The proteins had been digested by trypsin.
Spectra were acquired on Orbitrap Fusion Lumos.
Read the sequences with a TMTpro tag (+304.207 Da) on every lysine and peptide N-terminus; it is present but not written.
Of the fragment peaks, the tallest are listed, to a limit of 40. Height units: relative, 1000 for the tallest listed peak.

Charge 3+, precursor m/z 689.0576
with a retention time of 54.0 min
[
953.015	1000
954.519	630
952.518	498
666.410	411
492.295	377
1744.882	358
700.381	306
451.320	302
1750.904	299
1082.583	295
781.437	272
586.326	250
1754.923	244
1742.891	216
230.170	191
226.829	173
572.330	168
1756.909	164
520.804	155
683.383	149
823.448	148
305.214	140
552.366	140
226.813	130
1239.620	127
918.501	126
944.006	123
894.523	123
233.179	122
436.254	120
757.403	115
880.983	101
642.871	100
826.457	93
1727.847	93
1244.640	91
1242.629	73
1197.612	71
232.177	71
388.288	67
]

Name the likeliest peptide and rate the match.
MKDGMIDNTK
Match confidence: 99%
Close rivals: n/a

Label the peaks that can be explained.
whole tag	305.214
b1	436.254
y1	451.320
b3++	492.295
b4++	520.804
y2	552.366
b5++	586.326
b6++	642.871
y3	666.410
precursor-NH3+++	683.383
b7++	700.381
b8++	757.403
y4	781.437
y5	894.523
y7	1082.583
y8	1197.612

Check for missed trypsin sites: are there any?
1 left uncut: after K2.

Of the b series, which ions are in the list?
b1, b3, b4, b5, b6, b7 and b8.